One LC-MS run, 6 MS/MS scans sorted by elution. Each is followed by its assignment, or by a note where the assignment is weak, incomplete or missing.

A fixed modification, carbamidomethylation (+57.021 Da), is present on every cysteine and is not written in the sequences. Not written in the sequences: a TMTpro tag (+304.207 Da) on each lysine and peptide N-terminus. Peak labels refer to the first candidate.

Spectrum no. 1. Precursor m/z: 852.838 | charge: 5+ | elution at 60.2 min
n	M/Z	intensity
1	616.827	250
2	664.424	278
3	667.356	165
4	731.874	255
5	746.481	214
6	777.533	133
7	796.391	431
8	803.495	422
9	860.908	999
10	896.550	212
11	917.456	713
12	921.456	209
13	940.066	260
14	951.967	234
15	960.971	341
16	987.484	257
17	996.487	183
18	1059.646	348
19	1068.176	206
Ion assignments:
- 664.424: y3 +VNK
- 1059.646: y7
- 746.481: y8 2+ +K
- 803.495: y9 2+ +N
- 896.550: y11 2+ +SV
- 940.066: y12 2+ +S
- 921.456: b5
- 616.827: b8 2+ +PTL
- 667.356: b9 2+ +T
- 731.874: b10 2+ +E
- 796.391: b11 2+ +E
- 860.908: b12 2+ +E
- 917.456: b13 2+ +I
- 960.971: b14 2+ +S
- 996.487: b15 2+ +A
- 951.967: b14-H2O 2+
- 987.484: b15-H2O 2+
Plausible peptides:
* SREEDPTLTEEEISAM[+15.9949]Y[+79.9663]SSVNKPGQLVNK, 98%

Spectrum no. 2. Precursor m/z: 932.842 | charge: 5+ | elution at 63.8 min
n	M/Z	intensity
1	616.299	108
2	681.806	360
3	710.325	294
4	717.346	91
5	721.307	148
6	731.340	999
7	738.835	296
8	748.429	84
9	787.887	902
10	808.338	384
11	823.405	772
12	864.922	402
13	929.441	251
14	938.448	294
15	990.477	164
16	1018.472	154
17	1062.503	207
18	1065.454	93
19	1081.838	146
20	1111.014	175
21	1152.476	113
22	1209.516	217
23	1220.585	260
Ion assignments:
- 1065.454: y9
- 1152.476: y10 +S
- 1209.516: y11 +G
- 710.325: y13 2+ +PL
- 738.835: y14 2+ +G
- 1220.585: y20 2+
- 616.299: b7 2+
- 681.806: b8 2+ +M
- 731.340: b9 2+ +V
- 787.887: b10 2+ +L
- 823.405: b11 2+ +A
- 938.448: b13 2+ +TE
- 1018.472: b14 2+ +C
- 1111.014: b16 2+ +GQ
- 864.922: b12-H2O 2+
- 929.441: parent-NH3 5+
Plausible peptides:
* NREGLNY[+79.9663]MVLATECGQGEEKSEGPLGSQESESCGLR, 90%

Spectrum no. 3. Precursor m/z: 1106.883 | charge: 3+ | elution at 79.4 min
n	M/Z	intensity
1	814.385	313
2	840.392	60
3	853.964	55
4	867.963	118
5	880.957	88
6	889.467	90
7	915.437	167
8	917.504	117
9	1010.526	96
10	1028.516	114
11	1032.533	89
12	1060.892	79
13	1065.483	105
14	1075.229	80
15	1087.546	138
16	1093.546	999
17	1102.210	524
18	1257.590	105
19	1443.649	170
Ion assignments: no assignments
Plausible peptides: unidentified

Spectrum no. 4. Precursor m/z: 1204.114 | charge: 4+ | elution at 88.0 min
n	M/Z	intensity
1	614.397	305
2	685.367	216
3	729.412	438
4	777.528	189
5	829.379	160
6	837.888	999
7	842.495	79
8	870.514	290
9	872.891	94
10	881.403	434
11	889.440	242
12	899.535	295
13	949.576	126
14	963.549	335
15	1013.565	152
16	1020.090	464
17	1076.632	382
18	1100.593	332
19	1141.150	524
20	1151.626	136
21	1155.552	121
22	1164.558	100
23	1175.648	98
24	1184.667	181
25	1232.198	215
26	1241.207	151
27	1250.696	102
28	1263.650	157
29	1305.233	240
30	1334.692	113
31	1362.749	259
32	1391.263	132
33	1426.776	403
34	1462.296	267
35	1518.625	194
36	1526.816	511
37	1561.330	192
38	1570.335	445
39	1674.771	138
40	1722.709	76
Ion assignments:
- 729.412: y3 +DYK
- 842.495: y4 +I
- 1013.565: y6 +NG
- 1100.593: y7 +S
- 1263.650: y8 +Y
- 1334.692: y9 +A
- 1674.771: y11 +PY[+79.9663]
- 837.888: y11 2+
- 881.403: y12 2+ +S
- 777.528: b4
- 949.576: b6 +GD
- 1151.626: b8 +SD
- 1250.696: b9 +V
- 870.514: b11 2+ +GK
- 963.549: b13 2+ +GE
- 1020.090: b14 2+ +I
- 1076.632: b15 2+ +L
- 1141.150: b16 2+ +E
- 1184.667: b17 2+ +S
- 1241.207: b18 2+ +L
- 1305.233: b19 2+ +Q
- 1362.749: b20 2+ +D
- 1391.263: b21 2+ +G
- 1426.776: b22 2+ +A
- 1462.296: b23 2+ +A
- 1526.816: b24 2+ +E
- 1570.335: b25 2+ +S
- 829.379: y11-NH3 2+
- 872.891: y12-NH3 2+
- 1175.648: b17-H2O 2+
- 1232.198: b18-H2O 2+
- 1561.330: b25-H2O 2+
Plausible peptides:
* FLLVGDSDVGKGEILESLQDGAAESPY[+79.9663]AYSNGIDYK, 95%

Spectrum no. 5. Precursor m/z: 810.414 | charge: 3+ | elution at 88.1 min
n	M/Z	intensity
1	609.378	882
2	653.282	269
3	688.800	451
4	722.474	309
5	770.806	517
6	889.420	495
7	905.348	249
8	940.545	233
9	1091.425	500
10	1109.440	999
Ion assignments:
- 609.378: y3 +ASK
- 722.474: y4 +L
- 940.545: y6 +SM
- 1109.440: b5
- 905.348: b4-H2O
- 1091.425: b5-H2O
Plausible peptides:
* Y[+79.9663]CNTWPVAISMLASK, 90%

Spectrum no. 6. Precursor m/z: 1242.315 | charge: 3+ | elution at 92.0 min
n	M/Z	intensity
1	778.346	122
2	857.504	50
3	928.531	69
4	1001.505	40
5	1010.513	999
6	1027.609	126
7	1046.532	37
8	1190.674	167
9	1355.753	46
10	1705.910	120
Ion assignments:
- 1355.753: y9
- 1010.513: y14 2+
- 857.504: b5
- 1027.609: b7 +AV
- 1190.674: b8 +Y
- 1705.910: b13
- 1001.505: y14-H2O 2+
Plausible peptides:
* NVPEIAVYPAFEAPPQY[+79.9663]VLPTYEMAVK, 55%

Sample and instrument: The sample was prepared from Homo sapiens. Recorded for this sample: strain: Cuto28 (ROS1 fusion lung adenocarcinoma cell line); material: cells. The proteins underwent trypsin digestion. Mass spectrometer: Q Exactive.